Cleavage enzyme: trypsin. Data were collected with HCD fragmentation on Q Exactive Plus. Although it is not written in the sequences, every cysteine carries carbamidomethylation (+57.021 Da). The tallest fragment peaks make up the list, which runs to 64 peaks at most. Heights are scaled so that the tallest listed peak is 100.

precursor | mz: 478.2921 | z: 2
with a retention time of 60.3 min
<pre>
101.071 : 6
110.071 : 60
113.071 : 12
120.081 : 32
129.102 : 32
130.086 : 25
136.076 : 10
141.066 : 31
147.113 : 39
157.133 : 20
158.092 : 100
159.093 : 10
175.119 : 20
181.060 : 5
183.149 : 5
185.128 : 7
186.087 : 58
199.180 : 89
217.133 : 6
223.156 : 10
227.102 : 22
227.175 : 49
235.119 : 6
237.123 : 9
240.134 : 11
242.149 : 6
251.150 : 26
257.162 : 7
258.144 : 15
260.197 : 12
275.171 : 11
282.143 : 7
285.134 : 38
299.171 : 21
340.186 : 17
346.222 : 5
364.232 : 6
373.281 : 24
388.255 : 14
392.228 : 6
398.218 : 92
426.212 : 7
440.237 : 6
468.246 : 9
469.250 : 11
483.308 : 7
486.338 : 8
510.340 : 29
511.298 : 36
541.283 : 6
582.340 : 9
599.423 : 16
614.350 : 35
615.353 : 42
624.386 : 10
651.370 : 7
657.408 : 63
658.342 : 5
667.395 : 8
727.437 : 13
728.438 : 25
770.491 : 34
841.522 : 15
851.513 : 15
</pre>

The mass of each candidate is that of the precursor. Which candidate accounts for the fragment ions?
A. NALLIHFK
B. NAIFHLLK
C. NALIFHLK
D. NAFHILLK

Best fit: B

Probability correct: 99%
Fragment ions: H immonium 110.071, F immonium 120.081, y(1)-H2O 129.102, y(1)-NH3 130.086, y(1) 147.113, a(2) 158.092, b(2) 186.087, y(2) 260.197, b(3)-NH3 282.143, b(3) 299.171, internal HLL 364.232, y(3) 373.281, internal IFH 398.218, y(4) 510.340, internal IFHL 511.298, y(5) 657.408, y(6) 770.491, y(7) 841.522